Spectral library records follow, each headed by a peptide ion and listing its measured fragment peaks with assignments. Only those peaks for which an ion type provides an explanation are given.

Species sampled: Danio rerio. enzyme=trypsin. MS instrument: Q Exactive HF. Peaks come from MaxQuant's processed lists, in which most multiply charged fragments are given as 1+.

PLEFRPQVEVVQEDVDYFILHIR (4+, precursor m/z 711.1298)
175.120 34 y1+
183.149 65 a2+
211.144 33 b2+
261.159 19 y4-NH3++
288.202 13 y2+
340.187 24 b3+
425.263 39 y3+
538.344 54 y4+
548.790 53 b9++
598.328 33 b10++
647.860 14 b11++
651.431 47 y5+
798.496 81 y6+
961.562 76 y7+
1076.579 100 y8+
1096.574 58 b9+
1195.640 60 b10+
1294.718 67 b11+
1419.712 15 y11+
Reliability: confident

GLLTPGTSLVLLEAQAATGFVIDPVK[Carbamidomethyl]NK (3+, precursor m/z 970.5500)
200.103 6 int(AQ)
215.140 40 int(LT)
227.177 6 int(LL)
243.132 7 int(LE)
261.158 11 y2+
284.198 39 b3+
385.246 52 b4+
446.270 7 y3+
456.245 9 int(PGTSL)
555.316 22 int(PGTSLV)
642.395 100 y5+
757.423 23 y6+
870.500 23 y7+
1116.626 9 y9+
1173.659 34 y10+
1274.709 40 y11+
1345.735 23 y12+
1416.764 26 y13+
1544.857 9 y14+
1744.899 14 y16+
2525.400 100 y24+
Reliability: probable